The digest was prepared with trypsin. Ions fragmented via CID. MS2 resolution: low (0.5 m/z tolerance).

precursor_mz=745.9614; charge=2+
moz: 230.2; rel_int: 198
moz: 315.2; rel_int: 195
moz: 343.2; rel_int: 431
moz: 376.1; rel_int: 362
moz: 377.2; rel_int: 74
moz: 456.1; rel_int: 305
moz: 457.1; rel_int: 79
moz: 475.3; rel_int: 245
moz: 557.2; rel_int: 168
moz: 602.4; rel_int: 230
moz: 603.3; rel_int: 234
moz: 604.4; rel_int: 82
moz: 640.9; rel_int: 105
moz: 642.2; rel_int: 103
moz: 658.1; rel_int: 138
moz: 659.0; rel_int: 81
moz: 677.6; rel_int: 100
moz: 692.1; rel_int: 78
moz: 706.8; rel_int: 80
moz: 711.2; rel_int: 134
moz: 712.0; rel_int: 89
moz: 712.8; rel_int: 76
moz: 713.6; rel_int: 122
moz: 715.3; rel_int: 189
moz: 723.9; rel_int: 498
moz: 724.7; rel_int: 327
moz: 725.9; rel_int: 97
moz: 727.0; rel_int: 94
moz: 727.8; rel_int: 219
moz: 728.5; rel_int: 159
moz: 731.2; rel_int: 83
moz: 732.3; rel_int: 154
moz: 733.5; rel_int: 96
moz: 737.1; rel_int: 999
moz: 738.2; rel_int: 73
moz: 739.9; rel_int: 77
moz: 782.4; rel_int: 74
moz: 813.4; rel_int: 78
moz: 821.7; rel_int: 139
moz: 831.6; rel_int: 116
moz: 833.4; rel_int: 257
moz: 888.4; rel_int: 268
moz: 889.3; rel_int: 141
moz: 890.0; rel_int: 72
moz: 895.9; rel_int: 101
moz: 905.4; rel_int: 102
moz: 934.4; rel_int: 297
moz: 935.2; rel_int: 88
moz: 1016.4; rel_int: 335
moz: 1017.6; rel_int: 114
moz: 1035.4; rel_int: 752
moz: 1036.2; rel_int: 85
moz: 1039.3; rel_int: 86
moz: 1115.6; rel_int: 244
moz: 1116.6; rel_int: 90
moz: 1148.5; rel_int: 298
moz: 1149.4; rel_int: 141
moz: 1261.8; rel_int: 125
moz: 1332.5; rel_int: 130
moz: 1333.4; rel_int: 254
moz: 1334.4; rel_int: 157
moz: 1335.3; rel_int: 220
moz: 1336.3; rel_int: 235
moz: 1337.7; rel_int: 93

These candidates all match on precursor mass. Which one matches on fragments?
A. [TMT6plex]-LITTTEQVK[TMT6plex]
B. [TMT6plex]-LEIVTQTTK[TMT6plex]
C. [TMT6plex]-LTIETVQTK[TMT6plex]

A
Matched fragment ions of the b and y series: 15 for A, 5 for B and 6 for C.

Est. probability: 99%
Peak annotations: 376.1: y1, 475.3: y2, 603.3: y3, 732.3: y4, 833.4: y5, 934.4: y6, 1035.4: y7, 1148.5: y8, 343.2: b1, 456.1: b2, 557.2: b3, 658.1: b4, 888.4: b6, 1016.4: b7, 1115.6: b8, 715.3: y4-NH3, 315.2: a1, 737.1: precursor-H2O²⁺, 377.2: y1+i, 457.1: b2+i, 604.4: y3+i, 889.3: b6+i, 935.2: y6+i, 1036.2: y7+i, 1116.6: b8+i, 1149.4: y8+i